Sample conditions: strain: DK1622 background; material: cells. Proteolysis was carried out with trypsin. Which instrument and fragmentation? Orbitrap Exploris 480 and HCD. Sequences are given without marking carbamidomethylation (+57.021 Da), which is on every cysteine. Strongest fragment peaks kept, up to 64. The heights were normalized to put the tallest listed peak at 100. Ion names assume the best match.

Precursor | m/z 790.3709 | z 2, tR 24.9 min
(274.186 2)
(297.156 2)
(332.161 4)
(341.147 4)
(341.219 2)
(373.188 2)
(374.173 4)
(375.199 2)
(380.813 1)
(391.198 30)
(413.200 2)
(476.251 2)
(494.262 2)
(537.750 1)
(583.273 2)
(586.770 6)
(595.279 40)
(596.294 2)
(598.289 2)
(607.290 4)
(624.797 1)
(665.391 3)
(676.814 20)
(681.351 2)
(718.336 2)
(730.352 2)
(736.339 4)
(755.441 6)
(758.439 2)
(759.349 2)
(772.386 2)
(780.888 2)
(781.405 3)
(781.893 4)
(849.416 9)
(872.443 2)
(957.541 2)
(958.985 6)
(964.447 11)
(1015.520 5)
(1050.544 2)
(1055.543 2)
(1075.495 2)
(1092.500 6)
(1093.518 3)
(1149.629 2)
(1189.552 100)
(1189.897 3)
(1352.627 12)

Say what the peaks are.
{"341.147": "internal-PQD", "373.188": "b(3)-H2O", "374.173": "b(3)-NH3", "375.199": "y(3)", "391.198": "b(3)", "476.251": "y(4)", "537.750": "y(9)-H2O^2+", "583.273": "internal-PQDLE", "586.770": "y(10)-NH3^2+", "595.279": "y(10)^2+", "598.289": "b(5)-H2O", "607.290": "y(5)", "676.814": "y(11)^2+", "736.339": "y(6)", "849.416": "y(7)", "964.447": "y(8)", "1092.500": "y(9)", "1189.552": "y(10)", "1352.627": "y(11)"}

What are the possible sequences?
NLYPQDLEMTAER - 99%

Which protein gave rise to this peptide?
Non-ribosomal peptide synthase (MXAN_4532, Q1D3S3), residues 478 to 490.

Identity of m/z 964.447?
The peak at m/z 964.447 is y(8): the last 8 residues (DLEMTAER), charge 1+.

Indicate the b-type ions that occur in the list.
b3.